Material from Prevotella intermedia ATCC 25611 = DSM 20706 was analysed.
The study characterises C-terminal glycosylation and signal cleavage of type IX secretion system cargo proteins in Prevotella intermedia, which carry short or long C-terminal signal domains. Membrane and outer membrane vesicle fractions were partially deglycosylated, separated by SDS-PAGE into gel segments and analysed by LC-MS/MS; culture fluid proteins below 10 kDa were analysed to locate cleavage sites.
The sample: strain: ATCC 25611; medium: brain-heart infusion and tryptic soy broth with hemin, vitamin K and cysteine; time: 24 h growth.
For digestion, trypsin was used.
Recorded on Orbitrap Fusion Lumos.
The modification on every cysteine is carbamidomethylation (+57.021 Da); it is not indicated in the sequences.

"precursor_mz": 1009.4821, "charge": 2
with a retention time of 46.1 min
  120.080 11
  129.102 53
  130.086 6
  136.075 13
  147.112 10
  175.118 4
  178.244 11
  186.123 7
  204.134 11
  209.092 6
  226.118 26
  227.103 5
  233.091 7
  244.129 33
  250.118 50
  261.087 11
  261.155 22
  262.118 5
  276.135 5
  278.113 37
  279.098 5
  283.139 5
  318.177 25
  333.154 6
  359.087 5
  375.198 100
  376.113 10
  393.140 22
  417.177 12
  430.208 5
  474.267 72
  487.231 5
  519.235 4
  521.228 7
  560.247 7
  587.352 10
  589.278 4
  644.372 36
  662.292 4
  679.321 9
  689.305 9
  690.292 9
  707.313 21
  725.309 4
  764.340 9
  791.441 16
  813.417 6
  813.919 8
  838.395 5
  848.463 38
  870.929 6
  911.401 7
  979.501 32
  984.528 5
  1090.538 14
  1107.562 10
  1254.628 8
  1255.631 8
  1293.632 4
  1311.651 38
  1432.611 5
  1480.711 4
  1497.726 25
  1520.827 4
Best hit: NYDKWGFQMGFGIVGGGGK [high]
Mods: none
Bond coverage: 17 of 18
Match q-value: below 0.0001
Neutral mass: 2016.950 Da
Fragment ions:
  120.080 11 <immonium F>
  129.102 53 <y(1)-H2O>
  130.086 6 <y(1)-NH3>
  136.075 13 <immonium Y>
  147.112 10 <y(1)>
  175.118 4 <?>
  178.244 11 <?>
  186.123 7 <y(2)-H2O>
  204.134 11 <y(2)>
  209.092 6 <?>
  226.118 26 <?>
  227.103 5 <?>
  233.091 7 <?>
  244.129 33 <y(3)-NH3>
  250.118 50 <a(2)>
  261.087 11 <b(2)-NH3>
  261.155 22 <y(3)>
  262.118 5 <int. GFG>
  276.135 5 <int. FQ>
  278.113 37 <b(2)>
  279.098 5 <int. YD>
  283.139 5 <?>
  318.177 25 <y(4)>
  333.154 6 <int. GFQ>
  359.087 5 <?>
  375.198 100 <y(5)>
  376.113 10 <b(3)-NH3>
  393.140 22 <b(3)>
  417.177 12 <?>
  430.208 5 <int. DKW>
  474.267 72 <y(6)>
  487.231 5 <int. DKWG>
  519.235 4 <int. WGFQ>
  521.228 7 <?>
  560.247 7 <?>
  587.352 10 <y(7)>
  589.278 4 <?>
  644.372 36 <y(8)>
  662.292 4 <?>
  679.321 9 <a(5)>
  689.305 9 <b(5)-H2O>
  690.292 9 <b(5)-NH3>
  707.313 21 <b(5)>
  725.309 4 <?>
  764.340 9 <b(6)>
  791.441 16 <y(9)>
  813.417 6 <y(16)++>
  813.919 8 <y(16)++ 13C>
  838.395 5 <?>
  848.463 38 <y(10)>
  870.929 6 <y(17)++>
  911.401 7 <b(7)>
  979.501 32 <y(11)>
  984.528 5 <?>
  1090.538 14 <y(12)-NH3>
  1107.562 10 <y(12)>
  1254.628 8 <y(13)>
  1255.631 8 <y(13) 13C>
  1293.632 4 <?>
  1311.651 38 <y(14)>
  1432.611 5 <?>
  1480.711 4 <y(15)-NH3>
  1497.726 25 <y(15)>
  1520.827 4 <?>